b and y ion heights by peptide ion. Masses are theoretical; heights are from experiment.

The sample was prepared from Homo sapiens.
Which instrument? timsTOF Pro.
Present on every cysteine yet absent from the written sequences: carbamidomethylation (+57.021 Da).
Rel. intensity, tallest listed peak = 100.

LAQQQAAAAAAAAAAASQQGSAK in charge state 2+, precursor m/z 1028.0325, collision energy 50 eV
218.150	41	y2
305.182	25	y3
313.187	29	b3
362.203	28	y4
441.246	26	b4
490.262	34	y5
569.304	72	b5
618.321	26	y6
640.341	57	b6
705.353	76	y7
711.378	76	b7
776.390	49	y8
782.416	100	b8
847.427	49	y9
853.453	33	b9
918.464	66	y10
924.490	74	b10
989.501	33	y11
995.527	38	b11
1060.538	19	y12
1066.564	42	b12
1131.575	26	y13
1137.601	46	b13
1202.612	23	y14
1208.638	15	b14
1273.650	25	y15
1279.675	37	b15
1344.687	18	y16
1415.724	36	y17
1486.761	24	y18

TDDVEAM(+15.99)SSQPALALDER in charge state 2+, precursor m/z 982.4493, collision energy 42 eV
431.177	59	b4
560.220	53	b5
603.310	87	y5
631.257	31	b6
884.484	55	y8
1012.542	28	y9
1080.415	28	b10
1248.505	100	b12
1333.642	37	y12

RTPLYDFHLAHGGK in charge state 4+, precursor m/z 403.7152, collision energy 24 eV
258.156	65	b2
261.156	100	y3
360.201	54	y7^2
398.215	18	y4
468.293	49	b4
469.252	88	y5
491.249	60	y9^2
572.780	18	y10^2
582.336	53	y6
719.395	75	y7
746.383	40	b6
866.463	31	y8

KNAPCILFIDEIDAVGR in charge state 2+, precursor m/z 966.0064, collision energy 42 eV
314.182	100	b3
402.246	56	y4
411.235	77	b4
517.273	24	y5
630.357	68	y6
684.350	59	b6
759.400	62	y7
797.434	21	b7
874.427	44	y8
944.502	54	b8
987.511	23	y9
1134.579	62	y10
1529.767	11	b13

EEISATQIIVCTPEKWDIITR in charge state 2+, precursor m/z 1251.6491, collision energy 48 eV
276.167	69	y2
372.177	90	b3
502.335	100	y4
530.246	41	b5
617.362	11	y5
631.293	12	b6
759.352	47	b7
872.436	31	b8
931.536	44	y7
1157.631	57	y9
1244.619	11	b11
1345.667	58	b12
1418.710	24	y11
1517.778	25	y12

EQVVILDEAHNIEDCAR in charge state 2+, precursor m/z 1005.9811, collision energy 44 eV
258.108	69	b2
357.177	60	b3
406.187	60	y3
456.245	34	b4
521.214	51	y4
569.329	100	b5
650.256	90	y5
682.413	69	b6
763.340	23	y6
797.440	42	b7
877.383	42	y7
926.483	27	b8
997.520	30	b9
1014.442	56	y8
1085.479	57	y9
1134.579	90	b10
1214.522	49	y10
1329.549	13	y11
1442.633	44	y12
1555.717	70	y13

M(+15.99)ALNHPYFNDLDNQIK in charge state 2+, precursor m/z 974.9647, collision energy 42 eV
260.197	63	y2
332.164	43	b3
446.207	80	b4
502.298	100	y4
583.266	97	b5
617.325	71	y5
730.409	53	y6
845.436	63	y7
959.479	30	y8
990.450	30	b8
1366.664	34	y11
1447.631	54	b12
1503.723	30	y12

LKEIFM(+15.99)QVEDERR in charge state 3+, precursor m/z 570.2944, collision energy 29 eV
242.186	23	b2
331.220	12	y2
371.229	19	b3
389.712	31	b6^2
460.263	42	y3
466.233	56	y7^2
484.313	19	b4
539.751	33	y8^2
575.290	26	y4
613.285	24	y9^2
669.827	88	y10^2
704.332	41	y5
734.348	100	y11^2
767.882	24	b12^2
798.396	34	y12^2
803.401	18	y6
1225.563	23	y9
1249.613	14	b10

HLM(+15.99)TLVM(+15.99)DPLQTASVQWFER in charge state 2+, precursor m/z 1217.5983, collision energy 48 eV
251.150	62	b2
499.233	54	b4
612.317	53	b5
637.309	63	y4
711.386	97	b6
765.368	100	y5
858.421	36	b7
864.436	33	y6
951.468	13	y7
973.448	41	b8
1022.505	13	y8
1070.501	61	b9
1123.553	79	y9
1183.585	49	b10

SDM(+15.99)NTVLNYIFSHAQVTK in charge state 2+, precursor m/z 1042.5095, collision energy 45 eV
248.160	56	y2
347.229	84	y3
350.102	63	b3
464.145	86	b4
475.287	94	y4
546.325	77	y5
565.192	100	b5
664.261	73	b6
683.383	62	y6
770.416	72	y7
777.345	77	b7
891.388	51	b8
917.484	73	y8
1030.568	42	y9
1054.451	28	b9
1167.535	15	b10
1193.631	58	y10
1307.674	49	y11
1314.604	13	b11
1420.758	29	y12
1519.827	44	y13